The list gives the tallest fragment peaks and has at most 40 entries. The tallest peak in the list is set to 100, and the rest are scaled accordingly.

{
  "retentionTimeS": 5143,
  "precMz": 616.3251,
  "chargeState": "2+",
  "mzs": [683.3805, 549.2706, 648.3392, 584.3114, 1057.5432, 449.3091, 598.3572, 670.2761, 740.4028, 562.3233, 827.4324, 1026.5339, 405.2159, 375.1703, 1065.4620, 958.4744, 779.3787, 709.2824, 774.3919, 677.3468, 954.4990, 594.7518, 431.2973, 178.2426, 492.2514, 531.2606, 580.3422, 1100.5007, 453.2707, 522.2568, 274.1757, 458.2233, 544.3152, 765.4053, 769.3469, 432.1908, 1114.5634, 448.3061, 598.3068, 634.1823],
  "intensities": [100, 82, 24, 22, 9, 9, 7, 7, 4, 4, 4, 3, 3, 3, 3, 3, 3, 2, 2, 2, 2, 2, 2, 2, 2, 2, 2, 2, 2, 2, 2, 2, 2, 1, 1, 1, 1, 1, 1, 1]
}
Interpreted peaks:
* 274.1757 = y3 +VGV
* 405.2159 = y4 +M
* 492.2514 = y5 +S
* 549.2706 = y6 +G
* 648.3392 = y7 +V
* 779.3787 = y8 +M
* 453.2707 = b4
* 584.3114 = b5 +M
* 683.3805 = b6 +V
* 740.4028 = b7 +G
* 827.4324 = b8 +S
* 958.4744 = b9 +M
* 1057.5432 = b10 +V
* 1114.5634 = b11 +G
* 531.2606 = y6-18
* 375.1703 = MVGS internal
Proposed peptide: ILPEMVGSMVGV, very high
Mass error: +0.3 ppm; Cleavages seen: 8 of 11; Source protein: Small ribosomal subunit protein uS19 (RPS15, P62841); Observed mass: 1230.636 Da; Order not fixed by the main ion series: I1-E4

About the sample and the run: The biological source of the sample is Homo sapiens. The sample: material: CD34-enriched hematopoietic progenitor cells from mobilized blood; clinical group: benign (no hematological malignancy); extract: HLA class I peptides (W6/32 immunoaffinity); method: nano-LC-MS/MS, Orbitrap Fusion Lumos, CID, positive. Protease digestion: not performed. Frag. method: CID.